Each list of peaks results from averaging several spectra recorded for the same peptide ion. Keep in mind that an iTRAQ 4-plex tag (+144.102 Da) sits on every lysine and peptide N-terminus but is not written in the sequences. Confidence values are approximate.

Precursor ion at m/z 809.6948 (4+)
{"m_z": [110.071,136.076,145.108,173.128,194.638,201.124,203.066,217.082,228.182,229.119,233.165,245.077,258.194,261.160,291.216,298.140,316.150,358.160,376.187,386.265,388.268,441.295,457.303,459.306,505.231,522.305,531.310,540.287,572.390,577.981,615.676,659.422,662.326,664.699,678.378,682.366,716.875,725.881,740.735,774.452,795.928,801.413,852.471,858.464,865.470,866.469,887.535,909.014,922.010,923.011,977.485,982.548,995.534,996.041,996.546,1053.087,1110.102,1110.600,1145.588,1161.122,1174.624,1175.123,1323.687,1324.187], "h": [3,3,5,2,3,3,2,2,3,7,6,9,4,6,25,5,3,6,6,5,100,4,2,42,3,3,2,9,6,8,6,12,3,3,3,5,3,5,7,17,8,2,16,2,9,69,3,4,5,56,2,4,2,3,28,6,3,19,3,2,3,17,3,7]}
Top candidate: RAFEEAEKNSPAIIFIDEIDSIAPK
ID confidence: almost certain
Mods: only the fixed ones
Calculated monoisotopic mass: 3234.7502 Da
Backbone bonds with an ion: 16 of 24
Stretches of unproven order: R1-E7, K8-N9, P11-A12
Fragment ions: cleaved tag at 145.11; internal-SI-CO at 173.13; y2++ at 194.64; internal-SI at 201.12; internal-DS at 203.07; internal-DE-CO at 217.08; internal-ID at 229.12; internal-IF-CO at 233.17; internal-DE at 245.08; internal-IF at 261.16; y1 at 291.22; internal-IDS-H2O at 298.14; internal-IDS at 316.15; internal-IDE at 358.16; internal-FID at 376.19; y2 at 388.27; y3-H2O at 441.30; y3 at 459.31; internal-FIDE at 505.23; b12+++ at 540.29; y4 at 572.39; b13+++ at 577.98; b14+++ at 615.68; y5 at 659.42; b15+++ at 664.70; b9++ at 682.37; b10-H2O++ at 716.88; b10++ at 725.88; b17+++ at 740.74; y6 at 774.45; b12-NH3++ at 801.41; b13++ at 866.47; y7 at 887.54; b14++ at 923.01; b7 at 977.49; b15++ at 996.55; b16++ at 1053.09; b17++ at 1110.60; b18++ at 1175.12; b21-H2O++ at 1323.69; b21-NH3++ at 1324.19

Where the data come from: The sample was sourced from Plasmodium falciparum. The experiment used HCD for fragmentation.